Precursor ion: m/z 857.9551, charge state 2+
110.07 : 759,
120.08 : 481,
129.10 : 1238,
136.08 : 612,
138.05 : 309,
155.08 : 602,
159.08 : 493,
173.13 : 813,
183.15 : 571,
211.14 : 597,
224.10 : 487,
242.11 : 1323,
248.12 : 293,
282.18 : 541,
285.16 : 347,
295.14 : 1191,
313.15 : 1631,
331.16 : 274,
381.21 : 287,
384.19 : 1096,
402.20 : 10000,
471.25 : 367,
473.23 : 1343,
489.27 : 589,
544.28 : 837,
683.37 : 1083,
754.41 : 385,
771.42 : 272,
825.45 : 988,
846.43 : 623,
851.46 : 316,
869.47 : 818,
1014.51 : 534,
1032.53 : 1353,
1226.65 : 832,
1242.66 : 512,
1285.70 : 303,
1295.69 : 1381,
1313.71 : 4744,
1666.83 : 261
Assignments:
m/z 136.08: immonium Y
m/z 155.08: internal PG
m/z 159.08: b2
m/z 183.15: internal PL-CO
m/z 211.14: internal PL
m/z 224.10: internal PGS-H2O
m/z 242.11: internal PGS
m/z 248.12: y3
m/z 282.18: internal PLA
m/z 313.15: internal APGS
m/z 381.21: internal PPSV
m/z 384.19: y5-H2O
m/z 402.20: y5
m/z 471.25: b5-H2O
m/z 473.23: y6
m/z 489.27: b5
m/z 544.28: internal PPSVY
m/z 683.37: b7
m/z 846.43: y9
m/z 851.46: b9-H2O
m/z 869.47: b9
m/z 1014.51: b10-H2O
m/z 1032.53: b10
m/z 1242.66: b12
m/z 1285.70: a13
m/z 1295.69: b13-H2O
m/z 1313.71: b13
Candidates:
1. SAKTTPPSVYPLAPGSAA (prob. 90%)
Modifications: none
Explained intensity: 80%
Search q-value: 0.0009
Observed mass: 1713.896 Da
Stretches of unproven order: S1-A2, K3-T5, S8-V9, P11-L12, P14-G15, S16-A18

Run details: The sample under study is from Mus musculus. Sample details: extract: 80% acetonitrile supernatant, HLB solid phase extraction, reduced and alkylated peptides. Measurement was carried out with no protease digestion. The data come from Q Exactive.